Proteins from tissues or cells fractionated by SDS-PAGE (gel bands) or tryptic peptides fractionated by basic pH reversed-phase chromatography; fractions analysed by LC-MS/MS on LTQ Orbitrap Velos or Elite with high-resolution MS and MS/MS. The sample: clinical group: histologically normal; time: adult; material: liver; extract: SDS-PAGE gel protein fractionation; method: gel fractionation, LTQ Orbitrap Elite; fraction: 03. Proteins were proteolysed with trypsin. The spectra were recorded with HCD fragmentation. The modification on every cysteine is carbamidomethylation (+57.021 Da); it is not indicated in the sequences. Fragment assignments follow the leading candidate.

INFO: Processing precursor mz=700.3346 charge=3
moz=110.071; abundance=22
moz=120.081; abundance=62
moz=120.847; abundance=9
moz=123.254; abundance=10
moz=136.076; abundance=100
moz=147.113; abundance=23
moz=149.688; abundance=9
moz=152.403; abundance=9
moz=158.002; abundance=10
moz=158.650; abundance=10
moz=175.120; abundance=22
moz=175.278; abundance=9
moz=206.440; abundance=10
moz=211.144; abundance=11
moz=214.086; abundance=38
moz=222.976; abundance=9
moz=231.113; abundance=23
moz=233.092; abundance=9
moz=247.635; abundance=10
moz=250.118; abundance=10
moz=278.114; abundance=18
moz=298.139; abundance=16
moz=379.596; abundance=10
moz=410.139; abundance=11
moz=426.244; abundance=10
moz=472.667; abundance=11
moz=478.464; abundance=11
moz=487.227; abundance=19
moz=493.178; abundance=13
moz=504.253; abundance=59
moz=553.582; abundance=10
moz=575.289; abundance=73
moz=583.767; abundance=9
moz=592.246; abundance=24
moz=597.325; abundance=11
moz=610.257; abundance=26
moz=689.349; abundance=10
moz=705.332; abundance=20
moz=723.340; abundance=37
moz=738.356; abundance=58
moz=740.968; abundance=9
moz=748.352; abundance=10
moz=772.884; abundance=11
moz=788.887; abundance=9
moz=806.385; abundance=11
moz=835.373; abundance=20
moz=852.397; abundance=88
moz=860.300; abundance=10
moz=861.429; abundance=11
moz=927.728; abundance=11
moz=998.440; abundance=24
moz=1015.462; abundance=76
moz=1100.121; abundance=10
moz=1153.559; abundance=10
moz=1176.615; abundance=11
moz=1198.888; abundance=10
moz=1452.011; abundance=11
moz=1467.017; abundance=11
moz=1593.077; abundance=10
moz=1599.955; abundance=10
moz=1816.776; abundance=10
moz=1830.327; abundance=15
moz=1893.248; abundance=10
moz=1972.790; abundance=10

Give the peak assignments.
ion	m/z
F immonium	120.081
Y immonium	136.076
y1	175.120
b2-CH4SO	231.113
internal YN-CO	250.118
internal YN	278.114
b3	410.139
y4-NH3	487.227
b4-H2O	493.178
y4	504.253
y5	575.289
b5-H2O	592.246
b5	610.257
b6-H2O	705.332
b6	723.340
y6	738.356
y7-NH3	835.373
y7	852.397
y8-NH3	998.440
y8	1015.462

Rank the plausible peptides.
FM[Oxidation]DTVIFTLYNYASNQR
Confidence: 0.99

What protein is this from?
Ras GTPase-activating-like protein IQGAP2 (IQGAP2, Q13576), residues 914 to 930.